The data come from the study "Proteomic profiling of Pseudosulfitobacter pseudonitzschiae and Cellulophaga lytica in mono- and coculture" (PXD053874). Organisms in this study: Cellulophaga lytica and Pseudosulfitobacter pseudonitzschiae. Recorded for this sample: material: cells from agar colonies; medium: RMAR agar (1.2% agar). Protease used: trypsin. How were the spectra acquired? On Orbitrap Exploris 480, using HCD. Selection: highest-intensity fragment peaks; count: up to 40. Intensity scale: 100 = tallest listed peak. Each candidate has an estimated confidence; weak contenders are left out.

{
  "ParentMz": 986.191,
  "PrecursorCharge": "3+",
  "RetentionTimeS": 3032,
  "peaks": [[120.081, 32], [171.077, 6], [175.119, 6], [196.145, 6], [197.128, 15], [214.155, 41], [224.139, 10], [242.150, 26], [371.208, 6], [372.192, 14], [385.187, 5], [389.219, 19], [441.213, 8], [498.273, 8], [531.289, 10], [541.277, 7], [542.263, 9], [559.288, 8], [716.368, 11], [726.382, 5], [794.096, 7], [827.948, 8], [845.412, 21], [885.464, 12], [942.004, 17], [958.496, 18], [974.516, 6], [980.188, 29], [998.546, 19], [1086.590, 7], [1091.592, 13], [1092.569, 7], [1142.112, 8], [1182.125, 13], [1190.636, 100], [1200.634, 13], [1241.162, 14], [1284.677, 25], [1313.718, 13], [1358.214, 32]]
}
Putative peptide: QLFSTPTWLIDNNILNKIENAGAVER - 0.99
Formula: C132H210N36O41 | Monoisotopic mass: 2955.5454 Da | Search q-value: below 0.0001
Assignments: y(21)²⁺ at 1190.636; a(2) at 214.155; y(24)²⁺ at 1358.214; imm. F at 120.081; precursor-H2O³⁺ at 980.188; b(2) at 242.150; y(23)²⁺ at 1284.677; y(8) at 845.412; y(18)²⁺ at 998.546; b(3) at 389.219; y(9) at 958.496; y(17)²⁺ at 942.004; y(22)²⁺ at 1241.162; b(3)-NH3 at 372.192; y(19)²⁺ at 1091.592; y(11) at 1200.634; y(12) at 1313.718; y(21)-NH3²⁺ at 1182.125; y(16)²⁺ at 885.464; y(7) at 716.368; b(2)-H2O at 224.139; y(5) at 531.289; b(5)-H2O at 559.288; y(15)²⁺ at 827.948; PTWL internal at 498.273; y(20)²⁺ at 1142.112; y(10) at 1086.590; y(1) at 175.119; b(3)-H2O at 371.208; PTW internal at 385.187; PTWLID internal at 726.382